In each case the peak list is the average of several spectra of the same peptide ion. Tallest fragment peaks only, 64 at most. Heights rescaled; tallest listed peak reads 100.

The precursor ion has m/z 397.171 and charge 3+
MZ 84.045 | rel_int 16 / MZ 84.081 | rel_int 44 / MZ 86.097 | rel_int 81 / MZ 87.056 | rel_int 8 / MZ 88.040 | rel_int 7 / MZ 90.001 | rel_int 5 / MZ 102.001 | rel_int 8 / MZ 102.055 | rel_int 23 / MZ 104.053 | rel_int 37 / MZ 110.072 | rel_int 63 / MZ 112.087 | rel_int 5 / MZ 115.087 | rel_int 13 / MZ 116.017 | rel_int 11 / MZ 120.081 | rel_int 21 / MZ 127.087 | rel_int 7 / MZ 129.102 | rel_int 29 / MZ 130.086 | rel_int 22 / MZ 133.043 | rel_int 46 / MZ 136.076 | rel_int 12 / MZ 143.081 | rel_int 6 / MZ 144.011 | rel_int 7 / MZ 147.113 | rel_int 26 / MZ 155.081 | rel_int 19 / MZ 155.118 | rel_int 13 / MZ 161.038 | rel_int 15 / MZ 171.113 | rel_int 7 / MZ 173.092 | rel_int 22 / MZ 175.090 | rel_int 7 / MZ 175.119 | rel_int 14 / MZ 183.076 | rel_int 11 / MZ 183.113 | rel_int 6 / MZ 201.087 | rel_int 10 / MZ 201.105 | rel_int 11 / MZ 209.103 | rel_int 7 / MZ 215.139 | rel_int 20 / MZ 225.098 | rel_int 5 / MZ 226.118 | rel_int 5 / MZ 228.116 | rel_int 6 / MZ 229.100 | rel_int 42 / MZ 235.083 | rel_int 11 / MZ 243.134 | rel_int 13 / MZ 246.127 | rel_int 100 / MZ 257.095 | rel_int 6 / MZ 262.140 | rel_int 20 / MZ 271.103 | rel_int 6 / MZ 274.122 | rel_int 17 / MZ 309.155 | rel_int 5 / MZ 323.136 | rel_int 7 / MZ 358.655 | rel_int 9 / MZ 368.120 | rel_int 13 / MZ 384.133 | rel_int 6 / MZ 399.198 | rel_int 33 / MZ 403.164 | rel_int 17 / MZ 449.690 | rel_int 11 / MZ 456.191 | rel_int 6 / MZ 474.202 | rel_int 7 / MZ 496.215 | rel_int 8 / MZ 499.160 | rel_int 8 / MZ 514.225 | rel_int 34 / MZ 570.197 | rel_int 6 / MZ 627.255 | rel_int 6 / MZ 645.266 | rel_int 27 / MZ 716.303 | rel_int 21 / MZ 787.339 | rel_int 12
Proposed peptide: C(cam)LEAAMDHDK
Assignment confidence: 0.99
Chemical formula: C47H76N14O18S2 | Monoisotopic mass: 1188.4903 Da | Protein: Lon protease (lon, P0A9M0) | Residues: 39-48 | Species: Escherichia coli
What each peak is:
- 84.045: imm E-H2O
- 84.081: imm K-NH3
- 86.097: imm L/I
- 88.040: imm D
- 102.055: imm E
- 104.053: imm M
- 110.072: imm H
- 115.087: AA-CO internal
- 129.102: y1-H2O+
- 130.086: y1-NH3+
- 133.043: a1+
- 143.081: AA internal
- 147.113: y1+
- 173.092: EA-CO internal
- 183.076: EA-H2O internal
- 201.087: EA internal
- 215.139: LE-CO internal
- 243.134: LE internal
- 246.127: a2+
- 262.140: y2+
- 274.122: b2+
- 323.136: y5++
- 358.655: y6++
- 368.120: DHD internal
- 384.133: MDH internal
- 399.198: y3+
- 403.164: b3+
- 449.690: y8-H2O++
- 456.191: b4-H2O+
- 474.202: b4+
- 496.215: y4-H2O+
- 499.160: MDHD internal
- 514.225: y4+
- 627.255: y5-H2O+
- 645.266: y5+
- 716.303: y6+
- 787.339: y7+

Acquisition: Source species: Escherichia coli. Dissociation method: HCD.